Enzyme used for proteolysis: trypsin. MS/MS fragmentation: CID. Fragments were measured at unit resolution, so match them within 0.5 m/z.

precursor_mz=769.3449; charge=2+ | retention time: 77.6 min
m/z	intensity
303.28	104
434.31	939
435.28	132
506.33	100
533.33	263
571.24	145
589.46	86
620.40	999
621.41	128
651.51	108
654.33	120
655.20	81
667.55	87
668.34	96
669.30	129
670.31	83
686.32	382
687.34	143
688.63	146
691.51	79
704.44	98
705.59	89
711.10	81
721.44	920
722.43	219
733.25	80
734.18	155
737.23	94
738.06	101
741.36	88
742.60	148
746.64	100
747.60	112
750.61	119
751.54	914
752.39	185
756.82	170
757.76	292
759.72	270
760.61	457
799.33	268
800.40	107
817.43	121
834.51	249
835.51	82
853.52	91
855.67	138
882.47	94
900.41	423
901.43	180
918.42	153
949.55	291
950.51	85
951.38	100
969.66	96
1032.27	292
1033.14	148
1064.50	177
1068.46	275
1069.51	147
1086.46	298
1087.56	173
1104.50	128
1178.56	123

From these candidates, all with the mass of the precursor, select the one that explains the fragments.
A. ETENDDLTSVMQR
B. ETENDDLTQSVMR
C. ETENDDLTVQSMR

A, namely ETENDDLTSVMQR. Per candidate, the matched b and y ions number 15 for A, 11 for B and 11 for C.

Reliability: very high
Explained peaks:
y2: 303.28
y3: 434.31
y3 isotope: 435.28
y4: 533.33
b5-H2O: 571.24
y5: 620.40
y5 isotope: 621.41
y11++: 654.33
b6-H2O: 686.32
b6-H2O isotope: 687.34
y6-NH3 or b6: 704.44
y6: 721.44
y6 isotope: 722.43
p-H2O++: 760.61
b7-H2O: 799.33
b7: 817.43
y7: 834.51
y7 isotope: 835.51
b8-H2O: 900.41
b8: 918.42
y8: 949.55
y8 isotope: 950.51
y9: 1064.50
b10-H2O: 1086.46
b10-H2O isotope: 1087.56
b10: 1104.50
y10: 1178.56